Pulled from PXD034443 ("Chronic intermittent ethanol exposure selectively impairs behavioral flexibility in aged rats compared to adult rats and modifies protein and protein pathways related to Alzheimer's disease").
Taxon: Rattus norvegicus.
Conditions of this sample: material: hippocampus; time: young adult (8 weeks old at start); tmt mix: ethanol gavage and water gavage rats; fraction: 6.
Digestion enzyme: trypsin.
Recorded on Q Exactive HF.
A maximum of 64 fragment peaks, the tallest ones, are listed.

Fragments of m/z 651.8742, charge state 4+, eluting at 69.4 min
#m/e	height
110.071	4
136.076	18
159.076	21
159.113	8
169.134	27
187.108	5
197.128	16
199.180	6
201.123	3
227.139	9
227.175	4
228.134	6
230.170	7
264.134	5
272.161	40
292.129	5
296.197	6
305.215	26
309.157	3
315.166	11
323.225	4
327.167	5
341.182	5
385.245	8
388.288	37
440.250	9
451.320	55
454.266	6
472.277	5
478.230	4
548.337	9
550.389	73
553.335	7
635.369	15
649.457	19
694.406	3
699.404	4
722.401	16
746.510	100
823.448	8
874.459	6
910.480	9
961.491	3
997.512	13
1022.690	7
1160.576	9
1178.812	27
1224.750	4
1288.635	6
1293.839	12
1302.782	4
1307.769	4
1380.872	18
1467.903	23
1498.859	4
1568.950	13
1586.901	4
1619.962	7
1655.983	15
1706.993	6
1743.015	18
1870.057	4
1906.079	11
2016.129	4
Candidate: SALLSVQYSSTSSDK[TMTpro]PVVK[TMTpro], probability 99%
Calculated monoisotopic mass: 2603.4667 Da | Intensity explained: 79% | Backbone bonds with an ion: 16 of 18 | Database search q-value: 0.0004 | Observed mass: 2603.468 Da
Interpreted peaks: 451.320 (y1); 550.389 (y2); 649.457 (y3); 746.510 (y4); 1178.812 (y5); 1293.839 (y6); 1380.872 (y7); 1467.903 (y8); 1568.950 (y9); 1655.983 (y10); 1743.015 (y11); 1906.079 (y12); 159.076 (b2); 272.161 (b3); 385.245 (b4); 472.277 (b5); 699.404 (b7); 2016.129 (y13-H2O); 454.266 (b5-H2O); 553.335 (b6-H2O); 159.113 (internal SV-CO); 169.134 (internal PV-CO); 187.108 (internal SV); 197.128 (internal PV); 199.180 (internal LL-CO); 201.123 (internal LS); 227.175 (internal LL); 228.134 (internal VQ); 264.134 (internal QY-CO); 292.129 (internal QY); 296.197 (internal PVV); 315.166 (internal SVQ); 478.230 (internal SVQY); 548.337 (internal DK[TMTpro]); 635.369 (internal SDK[TMTpro]); 722.401 (internal SSDK[TMTpro]); 136.076 (imm. Y); 305.215 (whole tag)